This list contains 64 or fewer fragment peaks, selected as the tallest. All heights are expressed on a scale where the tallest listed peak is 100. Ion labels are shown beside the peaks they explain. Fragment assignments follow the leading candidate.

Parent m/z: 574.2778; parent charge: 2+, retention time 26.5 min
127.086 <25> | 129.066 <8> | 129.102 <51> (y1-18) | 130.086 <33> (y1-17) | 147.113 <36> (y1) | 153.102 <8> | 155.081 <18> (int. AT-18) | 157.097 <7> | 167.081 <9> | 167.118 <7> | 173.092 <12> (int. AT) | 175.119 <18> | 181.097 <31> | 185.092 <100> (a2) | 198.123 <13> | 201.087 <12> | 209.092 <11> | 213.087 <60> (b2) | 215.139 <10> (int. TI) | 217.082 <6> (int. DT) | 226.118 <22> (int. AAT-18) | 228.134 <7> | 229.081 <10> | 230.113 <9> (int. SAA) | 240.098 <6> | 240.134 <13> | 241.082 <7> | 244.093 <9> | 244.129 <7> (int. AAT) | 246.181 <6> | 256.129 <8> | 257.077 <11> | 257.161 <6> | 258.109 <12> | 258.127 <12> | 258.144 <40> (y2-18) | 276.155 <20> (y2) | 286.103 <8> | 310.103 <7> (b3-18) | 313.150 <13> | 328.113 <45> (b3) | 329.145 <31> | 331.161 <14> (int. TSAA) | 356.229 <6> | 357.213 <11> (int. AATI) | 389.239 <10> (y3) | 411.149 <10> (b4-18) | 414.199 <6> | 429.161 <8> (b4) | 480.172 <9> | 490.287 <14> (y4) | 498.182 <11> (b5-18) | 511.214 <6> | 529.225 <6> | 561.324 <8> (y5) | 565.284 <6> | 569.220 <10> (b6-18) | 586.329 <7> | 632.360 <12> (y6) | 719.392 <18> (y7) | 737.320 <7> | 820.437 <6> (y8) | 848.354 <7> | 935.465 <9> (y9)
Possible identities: {"[+26.0157]-ADDTSAATIEK": "90%"}
Precursor mass error: +0.5 ppm | Matched intensity: 63% | Taxon: Homo sapiens

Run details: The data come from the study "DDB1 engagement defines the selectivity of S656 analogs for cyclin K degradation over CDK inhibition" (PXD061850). This sample is of Homo sapiens origin. Recorded for this sample: strain: OCI-AML5; material: cells. Protease for the digest: trypsin. Mass spectrometer Q Exactive HF, fragmentation HCD.